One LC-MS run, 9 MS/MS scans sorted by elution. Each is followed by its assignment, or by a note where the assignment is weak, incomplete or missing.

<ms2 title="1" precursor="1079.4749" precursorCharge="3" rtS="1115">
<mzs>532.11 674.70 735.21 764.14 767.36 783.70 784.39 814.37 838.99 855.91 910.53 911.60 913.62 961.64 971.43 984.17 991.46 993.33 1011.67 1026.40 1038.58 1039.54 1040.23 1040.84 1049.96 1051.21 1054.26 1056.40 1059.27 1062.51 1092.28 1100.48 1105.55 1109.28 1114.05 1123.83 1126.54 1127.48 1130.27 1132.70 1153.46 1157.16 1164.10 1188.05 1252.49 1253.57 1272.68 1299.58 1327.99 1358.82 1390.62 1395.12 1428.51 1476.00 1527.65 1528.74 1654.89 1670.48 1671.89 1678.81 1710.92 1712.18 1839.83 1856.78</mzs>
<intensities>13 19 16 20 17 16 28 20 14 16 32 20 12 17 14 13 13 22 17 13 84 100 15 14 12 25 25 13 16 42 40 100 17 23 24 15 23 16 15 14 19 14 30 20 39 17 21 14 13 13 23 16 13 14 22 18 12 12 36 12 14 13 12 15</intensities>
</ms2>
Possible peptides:
- (tmt)-QSSYSQQPYNNQGQQQNM(diox)ESSGSQGGR (35%)
Ions assigned:
- b3, 532.11
- y8, 735.21
- y16++, 855.91
- b6, 910.53
- b6 isotope, 911.60
- b7, 1038.58
- b16-H2O++, 1039.54
- b17++, 1105.55
- y21++, 1164.10
- y12-NH3, 1252.49
- y12-NH3 isotope, 1253.57
- b12, 1654.89
- b14, 1839.83

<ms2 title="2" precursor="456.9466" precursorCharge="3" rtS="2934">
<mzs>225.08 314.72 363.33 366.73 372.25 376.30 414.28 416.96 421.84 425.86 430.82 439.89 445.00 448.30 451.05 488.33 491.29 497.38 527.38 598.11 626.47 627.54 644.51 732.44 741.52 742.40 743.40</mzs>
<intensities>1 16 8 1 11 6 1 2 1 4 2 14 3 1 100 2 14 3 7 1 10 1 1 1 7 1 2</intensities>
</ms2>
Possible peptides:
- (tmt)-IAIVN(deam)HDK(tmt) (99%)
Mods: a TMT 6/10/11-plex tag on the N-terminus, deamidation on N5 and a TMT 6/10/11-plex tag on K8
Matched intensity: 90%
Cleavages seen: 5 of 7
Protein's organism: Homo sapiens
Ions assigned:
- y3++, 314.72
- y4-H2O++, 363.33
- y4++, 372.25
- y1, 376.30
- b6++, 439.89
- parent-H2O+++, 451.05
- y2, 491.29
- b7++, 497.38
- b3, 527.38
- b4, 626.47
- b4 isotope, 627.54
- b5, 741.52
- b5 isotope, 742.40
- y4, 743.40

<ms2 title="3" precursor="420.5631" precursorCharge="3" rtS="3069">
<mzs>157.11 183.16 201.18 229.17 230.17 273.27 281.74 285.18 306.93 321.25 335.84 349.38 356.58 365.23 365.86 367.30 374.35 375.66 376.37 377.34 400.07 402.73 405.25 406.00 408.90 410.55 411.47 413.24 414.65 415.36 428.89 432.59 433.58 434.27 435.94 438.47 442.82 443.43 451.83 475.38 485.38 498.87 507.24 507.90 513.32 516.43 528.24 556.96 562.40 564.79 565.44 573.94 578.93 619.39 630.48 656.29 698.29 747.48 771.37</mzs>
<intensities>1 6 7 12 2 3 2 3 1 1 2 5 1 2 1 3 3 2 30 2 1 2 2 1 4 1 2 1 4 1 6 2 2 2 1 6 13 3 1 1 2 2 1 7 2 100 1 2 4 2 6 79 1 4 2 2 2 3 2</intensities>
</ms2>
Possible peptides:
- LDFHQGWK(tmt) (99%)
Mods: a TMT 6/10/11-plex tag on K8
Matched intensity: 70%
Cleavages seen: 6 of 7
Protein's organism: Homo sapiens
Ions assigned:
- a2, 201.18
- b2, 229.17
- y2++, 281.74
- y4++, 374.35
- y1, 376.37
- y1 isotope, 377.34
- y5++ or b7++, 442.82
- b4, 513.32
- y6++, 516.43
- y2, 562.40
- y7++, 573.94
- y3, 619.39
- y4, 747.48

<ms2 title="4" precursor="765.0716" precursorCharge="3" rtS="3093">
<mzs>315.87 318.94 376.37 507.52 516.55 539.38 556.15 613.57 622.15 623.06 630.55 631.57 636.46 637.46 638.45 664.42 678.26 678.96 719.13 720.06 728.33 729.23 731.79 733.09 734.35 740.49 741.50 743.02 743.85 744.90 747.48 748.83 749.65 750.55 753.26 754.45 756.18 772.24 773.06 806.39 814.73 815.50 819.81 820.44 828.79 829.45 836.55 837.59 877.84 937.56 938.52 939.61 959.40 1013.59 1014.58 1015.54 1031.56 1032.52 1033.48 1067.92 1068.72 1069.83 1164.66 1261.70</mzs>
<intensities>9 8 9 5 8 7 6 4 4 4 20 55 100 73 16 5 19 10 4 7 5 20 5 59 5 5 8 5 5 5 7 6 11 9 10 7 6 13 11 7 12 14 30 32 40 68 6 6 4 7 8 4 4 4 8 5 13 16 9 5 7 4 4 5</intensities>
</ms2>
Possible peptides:
- (tmt)-REDQEGSPPETSLPYK(tmt) selected as M+2 (98%)
Mods: a TMT 6/10/11-plex tag on the N-terminus and a TMT 6/10/11-plex tag on K16
Matched intensity: 33%
Cleavages seen: 8 of 15
Protein's organism: Homo sapiens
Ions assigned:
- b3++, 315.87
- y3++, 318.94
- y1, 376.37
- y2, 539.38
- b3, 630.55
- y3, 636.46
- b10++, 678.26
- b11++, 728.33
- b4-H2O, 740.49
- b4-NH3, 741.50
- y4, 749.65
- b12++, 772.24
- b13++, 828.79
- y5, 836.55
- y6, 937.56
- b7-H2O, 1013.59
- b7-NH3, 1014.58
- b7-NH3 isotope, 1015.54
- b7, 1031.56

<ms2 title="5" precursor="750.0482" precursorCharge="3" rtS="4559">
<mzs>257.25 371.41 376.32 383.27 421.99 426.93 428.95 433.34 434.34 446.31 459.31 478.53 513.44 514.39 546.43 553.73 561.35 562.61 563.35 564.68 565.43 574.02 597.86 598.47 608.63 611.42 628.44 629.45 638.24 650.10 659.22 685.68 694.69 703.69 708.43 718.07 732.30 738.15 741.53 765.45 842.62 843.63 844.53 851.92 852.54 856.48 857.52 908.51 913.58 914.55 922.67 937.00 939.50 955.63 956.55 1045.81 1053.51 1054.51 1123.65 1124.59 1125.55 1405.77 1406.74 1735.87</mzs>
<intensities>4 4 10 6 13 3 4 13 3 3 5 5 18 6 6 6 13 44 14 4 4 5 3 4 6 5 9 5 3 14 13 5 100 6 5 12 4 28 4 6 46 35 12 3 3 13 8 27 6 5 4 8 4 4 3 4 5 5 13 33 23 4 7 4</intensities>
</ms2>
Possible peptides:
- (tmt)-TDDFGSSNAPAVDLDHK(tmt) selected as M+1 (65%)
- (tmt)-TDDFGSSN(deam)APAVDLDHK(tmt) (35%)
Protein's organism: Homo sapiens
Ions assigned for the first candidate:
- y2++, 257.25
- y4++, 371.41
- y1, 376.32
- y5++, 428.95
- b2, 446.31
- y6++, 478.53
- y2, 513.44
- y2 isotope, 514.39
- b3, 561.35
- y8++, 562.61
- y9++, 597.86
- y3, 628.44
- y3 isotope, 629.45
- b4, 708.43
- y4, 741.53
- b5, 765.45
- b6, 852.54
- y5, 856.48
- y5 isotope, 857.52
- b7, 939.50
- y6, 955.63
- y6 isotope, 956.55
- b8, 1053.51
- y8, 1123.65
- b9, 1124.59
- b9 isotope, 1125.55

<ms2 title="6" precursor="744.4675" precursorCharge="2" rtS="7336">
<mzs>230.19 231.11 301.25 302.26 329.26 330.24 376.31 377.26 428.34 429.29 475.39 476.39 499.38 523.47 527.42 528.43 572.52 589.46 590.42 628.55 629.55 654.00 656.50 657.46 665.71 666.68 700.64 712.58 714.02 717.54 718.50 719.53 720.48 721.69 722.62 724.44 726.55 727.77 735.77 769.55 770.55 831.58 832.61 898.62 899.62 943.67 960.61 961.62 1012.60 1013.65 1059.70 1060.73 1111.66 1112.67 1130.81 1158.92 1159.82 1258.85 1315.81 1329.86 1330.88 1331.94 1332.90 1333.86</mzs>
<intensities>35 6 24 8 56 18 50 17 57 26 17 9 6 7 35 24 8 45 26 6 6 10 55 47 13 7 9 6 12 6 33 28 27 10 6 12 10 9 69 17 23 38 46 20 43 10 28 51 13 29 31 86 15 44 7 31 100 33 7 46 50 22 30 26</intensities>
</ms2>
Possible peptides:
- (tmt)-VVVELENVK(tmt) selected as M+1 (99%)
Mods: a TMT 6/10/11-plex tag on the N-terminus and a TMT 6/10/11-plex tag on K9
Matched intensity: 36%
Cleavages seen: 8 of 8
Protein's organism: Homo sapiens
Ions assigned:
- a1, 301.25
- b1, 329.26
- y1, 376.31
- y1 isotope, 377.26
- b2, 428.34
- y2, 475.39
- a3, 499.38
- b3, 527.42
- y3-NH3, 572.52
- y3, 589.46
- a4, 628.55
- b4, 656.50
- y4, 718.50
- b5, 769.55
- y5, 831.58
- b6, 898.62
- y6-NH3, 943.67
- y6, 960.61
- b7, 1012.60
- y7, 1059.70
- b8, 1111.66
- y8, 1158.92

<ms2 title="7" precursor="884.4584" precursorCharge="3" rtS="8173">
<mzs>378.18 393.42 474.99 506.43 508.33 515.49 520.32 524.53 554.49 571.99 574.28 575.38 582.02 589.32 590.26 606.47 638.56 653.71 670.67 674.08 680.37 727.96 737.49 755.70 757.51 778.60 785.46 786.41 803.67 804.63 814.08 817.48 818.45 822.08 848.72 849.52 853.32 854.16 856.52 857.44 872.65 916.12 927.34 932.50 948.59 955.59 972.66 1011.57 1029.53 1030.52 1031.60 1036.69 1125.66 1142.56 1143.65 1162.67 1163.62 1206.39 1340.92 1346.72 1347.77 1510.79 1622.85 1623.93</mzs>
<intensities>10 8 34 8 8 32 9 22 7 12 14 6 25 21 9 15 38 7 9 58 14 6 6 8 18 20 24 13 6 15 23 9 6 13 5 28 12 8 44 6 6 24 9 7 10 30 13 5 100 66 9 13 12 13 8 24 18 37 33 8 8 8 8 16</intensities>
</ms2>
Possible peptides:
- (tmt)-GSSGAPVYVDLAYIPN(deam)HC(cam)SGK(tmt) (95%)
Mods: a TMT 6/10/11-plex tag on the N-terminus, deamidation on N16, carbamidomethylation on C18 and a TMT 6/10/11-plex tag on K21
Matched intensity: 58%
Cleavages seen: 13 of 20
Protein's organism: Homo sapiens
Ions assigned:
- b7++, 393.42
- b8++, 474.99
- y7++, 515.49
- y3, 520.32
- b9++, 524.53
- y8++, 571.99
- b10++, 582.02
- b5, 589.32
- b5 isotope, 590.26
- b11++, 638.56
- b12++, 674.08
- y4, 680.37
- b13++, 755.70
- a7, 757.51
- b7, 785.46
- b7 isotope, 786.41
- y5, 817.48
- y5 isotope, 818.45
- y6, 932.50
- b8, 948.59
- y7-H2O, 1011.57
- y7, 1029.53
- y7 isotope, 1030.52
- y8-NH3, 1125.66
- y8, 1142.56
- y8 isotope, 1143.65
- b10, 1162.67
- b10 isotope, 1163.62
- b12, 1346.72
- b12 isotope, 1347.77
- b14, 1622.85

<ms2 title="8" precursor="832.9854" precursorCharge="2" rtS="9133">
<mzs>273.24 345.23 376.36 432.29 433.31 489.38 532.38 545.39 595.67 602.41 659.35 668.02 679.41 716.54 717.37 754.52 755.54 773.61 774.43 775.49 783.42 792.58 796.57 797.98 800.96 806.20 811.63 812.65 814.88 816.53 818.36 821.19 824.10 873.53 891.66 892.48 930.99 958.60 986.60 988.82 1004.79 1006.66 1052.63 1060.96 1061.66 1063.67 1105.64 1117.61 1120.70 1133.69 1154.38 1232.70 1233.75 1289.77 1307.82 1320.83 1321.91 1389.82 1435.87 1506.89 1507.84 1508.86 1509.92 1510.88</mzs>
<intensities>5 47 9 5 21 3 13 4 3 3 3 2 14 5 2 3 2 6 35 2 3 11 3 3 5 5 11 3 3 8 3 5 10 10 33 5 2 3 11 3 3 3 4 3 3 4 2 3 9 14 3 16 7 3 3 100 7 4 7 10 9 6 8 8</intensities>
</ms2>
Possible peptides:
- (tmt)-N(deam)SLGGDVLFVGK(tmt) (99%)
Mods: a TMT 6/10/11-plex tag on the N-terminus, deamidation on N1 and a TMT 6/10/11-plex tag on K12
Matched intensity: 70%
Cleavages seen: 11 of 11
Protein's organism: Homo sapiens
Ions assigned:
- b1, 345.23
- y1, 376.36
- b2, 432.29
- y2, 433.31
- y3, 532.38
- b3, 545.39
- b4, 602.41
- b5, 659.35
- y4, 679.41
- b6, 774.43
- y5, 792.58
- parent-H2O++, 824.10
- b7, 873.53
- y6, 891.66
- y6 isotope, 892.48
- a8, 958.60
- b8, 986.60
- y7, 1006.66
- y8, 1063.67
- a9, 1105.64
- y9, 1120.70
- b9, 1133.69
- b10, 1232.70
- b11, 1289.77
- y11, 1320.83
- y11 isotope, 1321.91

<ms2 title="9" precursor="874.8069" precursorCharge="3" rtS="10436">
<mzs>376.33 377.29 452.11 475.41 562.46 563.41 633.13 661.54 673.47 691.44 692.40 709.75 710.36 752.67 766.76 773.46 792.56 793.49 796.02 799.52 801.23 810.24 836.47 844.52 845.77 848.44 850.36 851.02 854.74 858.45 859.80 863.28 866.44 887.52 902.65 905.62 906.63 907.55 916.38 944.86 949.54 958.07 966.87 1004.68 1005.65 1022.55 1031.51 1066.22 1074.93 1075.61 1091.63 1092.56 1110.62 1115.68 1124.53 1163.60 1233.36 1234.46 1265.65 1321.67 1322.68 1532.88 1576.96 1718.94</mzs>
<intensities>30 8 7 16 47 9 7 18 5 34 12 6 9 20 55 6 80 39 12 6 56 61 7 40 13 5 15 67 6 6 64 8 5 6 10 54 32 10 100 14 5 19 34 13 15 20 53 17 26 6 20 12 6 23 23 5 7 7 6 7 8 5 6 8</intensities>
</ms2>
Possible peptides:
- (tmt)-REEEEFNTGPLSVLTQ(deam)SVK(tmt) (99%)
Mods: a TMT 6/10/11-plex tag on the N-terminus, deamidation on Q16 and a TMT 6/10/11-plex tag on K19
Matched intensity: 69%
Cleavages seen: 13 of 18
Protein's organism: Homo sapiens
Ions assigned:
- y1, 376.33
- y1 isotope, 377.29
- y2, 475.41
- y3, 562.46
- y3 isotope, 563.41
- b8++, 633.13
- b9++, 661.54
- y4-H2O, 673.47
- y4, 691.44
- y4 isotope, 692.40
- b10++, 709.75
- b11++, 766.76
- b4, 773.46
- y5, 792.56
- y5 isotope, 793.49
- b12-H2O++, 801.23
- b12++, 810.24
- b13++, 859.80
- y6-H2O, 887.52
- y6, 905.62
- y6 isotope, 906.63
- b14++, 916.38
- b15++, 966.87
- y7, 1004.68
- b6-H2O or b16++, 1031.51
- b17++, 1074.93
- y8, 1091.63
- y8 isotope, 1092.56
- b18++, 1124.53
- b7, 1163.60
- b9, 1321.67

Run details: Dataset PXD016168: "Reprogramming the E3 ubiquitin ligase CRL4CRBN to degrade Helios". Origin (species): Homo sapiens. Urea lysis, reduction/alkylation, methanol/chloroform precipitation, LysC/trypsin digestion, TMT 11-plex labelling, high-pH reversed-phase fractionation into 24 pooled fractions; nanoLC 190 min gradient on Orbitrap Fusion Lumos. Sample details: run type: fraction series; strain: Jurkat; material: cells; health: T-cell acute lymphoblastic leukemia cell line; time: 4 hours; tmt channels: vehicle (DMSO) x3, ALV1 1 µM, ALV2 1 µM; fraction: 24. Enzyme: trypsin. Recorded with CID fragmentation (instrument: Orbitrap Fusion Lumos). Low-resolution MS/MS; allow 0.5 m/z on fragment masses.